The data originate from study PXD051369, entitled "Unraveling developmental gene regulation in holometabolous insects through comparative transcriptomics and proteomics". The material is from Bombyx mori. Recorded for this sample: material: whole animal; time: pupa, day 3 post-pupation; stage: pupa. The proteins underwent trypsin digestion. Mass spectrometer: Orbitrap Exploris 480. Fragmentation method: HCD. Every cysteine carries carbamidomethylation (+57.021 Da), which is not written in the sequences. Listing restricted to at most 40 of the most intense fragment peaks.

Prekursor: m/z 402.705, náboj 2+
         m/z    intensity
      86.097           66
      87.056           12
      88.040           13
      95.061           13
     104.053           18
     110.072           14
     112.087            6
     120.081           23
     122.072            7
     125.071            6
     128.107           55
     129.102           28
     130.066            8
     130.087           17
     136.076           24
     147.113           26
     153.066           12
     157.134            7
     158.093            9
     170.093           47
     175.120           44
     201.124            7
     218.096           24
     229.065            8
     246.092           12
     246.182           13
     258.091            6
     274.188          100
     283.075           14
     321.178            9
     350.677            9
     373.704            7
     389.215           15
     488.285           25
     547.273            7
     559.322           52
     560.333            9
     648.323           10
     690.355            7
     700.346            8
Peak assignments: {"175.120": "y1", "274.188": "y2", "389.215": "y3", "488.285": "y4", "559.322": "y5", "246.092": "b2", "158.093": "y1-17", "229.065": "b2-17", "87.056": "a1", "218.096": "a2", "88.040": "imm D", "104.053": "imm M", "112.087": "imm R-17"}
Ranked matches:
* NMAVDVR 99%
Chemical formula: C32H57N11O11S
Calculated mass: 803.3960 Da
Cleavages seen: 5 of 6
Order not fixed by the main ion series: N1-M2